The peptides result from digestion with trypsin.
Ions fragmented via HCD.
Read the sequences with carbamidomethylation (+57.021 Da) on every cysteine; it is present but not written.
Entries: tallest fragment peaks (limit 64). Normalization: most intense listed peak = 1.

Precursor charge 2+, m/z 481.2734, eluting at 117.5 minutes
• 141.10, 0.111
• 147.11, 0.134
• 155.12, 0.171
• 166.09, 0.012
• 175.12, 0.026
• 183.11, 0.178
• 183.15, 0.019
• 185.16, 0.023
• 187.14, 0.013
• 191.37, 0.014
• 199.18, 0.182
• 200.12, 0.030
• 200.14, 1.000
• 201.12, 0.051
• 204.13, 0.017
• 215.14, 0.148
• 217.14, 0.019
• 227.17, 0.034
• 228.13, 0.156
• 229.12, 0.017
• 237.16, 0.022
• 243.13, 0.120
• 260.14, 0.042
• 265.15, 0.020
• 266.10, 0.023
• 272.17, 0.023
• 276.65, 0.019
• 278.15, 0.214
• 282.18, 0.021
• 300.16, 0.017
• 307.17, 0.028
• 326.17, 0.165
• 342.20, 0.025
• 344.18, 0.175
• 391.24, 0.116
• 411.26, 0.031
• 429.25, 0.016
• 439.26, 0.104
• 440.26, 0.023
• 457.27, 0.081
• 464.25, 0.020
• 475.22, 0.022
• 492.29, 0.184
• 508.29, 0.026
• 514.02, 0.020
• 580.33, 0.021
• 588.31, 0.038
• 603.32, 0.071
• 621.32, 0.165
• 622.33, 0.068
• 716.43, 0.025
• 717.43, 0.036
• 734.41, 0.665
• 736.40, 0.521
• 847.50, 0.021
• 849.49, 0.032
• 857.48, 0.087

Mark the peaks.
y1 +K at 147.11; y2 +M at 278.15; y3 +L at 391.24; y4 +T at 492.29; y6 +LE at 734.41; y7 +I at 847.50; b2 +NI at 228.13; y2-H2O at 260.14; y5-H2O at 603.32; a2 at 200.14; internal TL-CO at 187.14; internal IL-CO at 199.18; internal TL at 215.14; internal IL at 227.17; internal LE at 243.13; internal LET-H2O at 326.17; internal LET at 344.18; internal ILET at 457.27; internal ETLM at 475.22

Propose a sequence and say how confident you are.
NILETLMK
Match probability: 0.99